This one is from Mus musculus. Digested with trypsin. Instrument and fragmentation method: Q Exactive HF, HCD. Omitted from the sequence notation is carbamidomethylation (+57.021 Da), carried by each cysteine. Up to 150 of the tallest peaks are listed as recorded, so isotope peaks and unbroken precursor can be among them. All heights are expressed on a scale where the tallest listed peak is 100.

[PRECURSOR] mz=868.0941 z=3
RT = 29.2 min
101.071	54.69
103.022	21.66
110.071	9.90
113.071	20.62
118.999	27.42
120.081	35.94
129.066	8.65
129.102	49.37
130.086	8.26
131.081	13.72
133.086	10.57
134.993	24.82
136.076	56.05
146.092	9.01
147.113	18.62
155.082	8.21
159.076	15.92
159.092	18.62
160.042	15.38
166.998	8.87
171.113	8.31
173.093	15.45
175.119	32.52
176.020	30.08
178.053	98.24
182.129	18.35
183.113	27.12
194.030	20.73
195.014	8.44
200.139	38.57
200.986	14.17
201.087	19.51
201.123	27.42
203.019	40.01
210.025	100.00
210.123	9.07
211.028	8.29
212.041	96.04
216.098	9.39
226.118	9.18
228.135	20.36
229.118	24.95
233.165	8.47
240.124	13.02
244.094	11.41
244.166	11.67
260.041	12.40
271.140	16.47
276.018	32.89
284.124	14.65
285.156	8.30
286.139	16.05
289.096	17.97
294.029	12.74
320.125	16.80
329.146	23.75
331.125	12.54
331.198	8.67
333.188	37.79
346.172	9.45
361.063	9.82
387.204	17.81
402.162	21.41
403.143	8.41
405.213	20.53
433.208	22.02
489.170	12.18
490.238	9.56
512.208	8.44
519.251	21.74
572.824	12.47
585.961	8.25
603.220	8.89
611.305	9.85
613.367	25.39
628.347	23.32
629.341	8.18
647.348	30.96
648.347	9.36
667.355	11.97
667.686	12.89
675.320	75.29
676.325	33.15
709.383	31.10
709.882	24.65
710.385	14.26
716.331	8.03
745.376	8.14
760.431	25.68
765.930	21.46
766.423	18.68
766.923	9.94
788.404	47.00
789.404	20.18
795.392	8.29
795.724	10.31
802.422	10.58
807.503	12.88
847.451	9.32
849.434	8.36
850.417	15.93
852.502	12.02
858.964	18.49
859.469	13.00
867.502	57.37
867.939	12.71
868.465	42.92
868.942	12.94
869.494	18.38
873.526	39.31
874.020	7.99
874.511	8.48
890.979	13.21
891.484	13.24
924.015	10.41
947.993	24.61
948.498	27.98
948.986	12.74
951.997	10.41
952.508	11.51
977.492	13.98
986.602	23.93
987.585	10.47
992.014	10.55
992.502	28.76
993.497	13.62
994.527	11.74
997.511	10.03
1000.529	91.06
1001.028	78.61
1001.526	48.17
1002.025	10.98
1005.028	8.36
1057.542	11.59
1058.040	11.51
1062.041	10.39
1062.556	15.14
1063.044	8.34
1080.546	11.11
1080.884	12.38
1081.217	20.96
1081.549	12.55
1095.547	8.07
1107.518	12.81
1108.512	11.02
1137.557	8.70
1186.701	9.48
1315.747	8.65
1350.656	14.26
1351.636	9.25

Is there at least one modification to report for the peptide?
No reportable modification.

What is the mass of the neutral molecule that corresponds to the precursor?
Neutral mass = 3 × (m/z − 1.00728) = 2601.260 Da.

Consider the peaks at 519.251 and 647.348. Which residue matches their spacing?
The match is lysine (K): gap 128.097, residue mass 128.095.

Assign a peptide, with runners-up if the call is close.
AEQCNPGELCQETVLLIKADGTR [confident, 99%]

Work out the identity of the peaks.
imm(Q)	101.071
a2	173.093
y1	175.119
b2	201.087
y4-NH3 2+	216.098
int. ADG	244.094
int. PGE	284.124
b3	329.146
y3	333.188
int. QCN	403.143
b4	489.170
y5	519.251
b5	603.220
y6-H2O	629.341
y6	647.348
y6 M+1	648.347
y7	760.431
y14 2+	802.422
y15 2+	858.964
y15 2+ M+1	859.469
y8	873.526
y17 2+	951.997
y17 2+ M+1	952.508
y9	986.602
y18-NH3 2+	992.014
y18 2+	1000.529
y18 2+ M+1	1001.028
y18 2+ M+2	1001.526
y18 2+ M+3	1002.025
y19 2+	1057.542
y19 2+ M+1	1058.040
y20 2+	1137.557
y11	1186.701
y12	1315.747